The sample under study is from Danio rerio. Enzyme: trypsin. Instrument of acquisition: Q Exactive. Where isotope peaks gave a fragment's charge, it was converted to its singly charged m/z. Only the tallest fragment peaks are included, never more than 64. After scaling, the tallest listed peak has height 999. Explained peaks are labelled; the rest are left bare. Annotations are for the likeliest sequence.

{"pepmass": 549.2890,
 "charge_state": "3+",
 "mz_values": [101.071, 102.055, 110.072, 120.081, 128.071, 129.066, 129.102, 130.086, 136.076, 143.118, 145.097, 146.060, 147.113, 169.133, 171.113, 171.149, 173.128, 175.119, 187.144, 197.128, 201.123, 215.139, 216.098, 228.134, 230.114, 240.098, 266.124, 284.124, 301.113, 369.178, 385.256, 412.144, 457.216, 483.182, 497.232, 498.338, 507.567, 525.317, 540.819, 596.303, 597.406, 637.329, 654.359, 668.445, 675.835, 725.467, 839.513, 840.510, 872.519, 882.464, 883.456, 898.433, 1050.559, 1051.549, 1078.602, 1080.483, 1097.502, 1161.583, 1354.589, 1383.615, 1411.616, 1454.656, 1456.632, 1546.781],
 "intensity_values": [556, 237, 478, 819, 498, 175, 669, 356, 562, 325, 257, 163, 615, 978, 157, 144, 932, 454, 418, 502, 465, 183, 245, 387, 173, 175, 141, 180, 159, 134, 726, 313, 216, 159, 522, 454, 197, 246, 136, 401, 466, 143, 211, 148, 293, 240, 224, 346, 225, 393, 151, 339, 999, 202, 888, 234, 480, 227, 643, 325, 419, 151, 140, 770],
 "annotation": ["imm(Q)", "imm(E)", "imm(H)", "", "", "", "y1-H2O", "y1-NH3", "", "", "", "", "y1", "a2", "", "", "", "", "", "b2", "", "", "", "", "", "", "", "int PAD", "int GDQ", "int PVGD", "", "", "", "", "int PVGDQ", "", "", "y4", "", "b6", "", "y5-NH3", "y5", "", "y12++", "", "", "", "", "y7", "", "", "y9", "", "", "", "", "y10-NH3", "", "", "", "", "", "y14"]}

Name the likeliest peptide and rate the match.
VPVGDQPADIEHQIK (prob. 0.99)

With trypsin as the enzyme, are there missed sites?
The peptide contains none.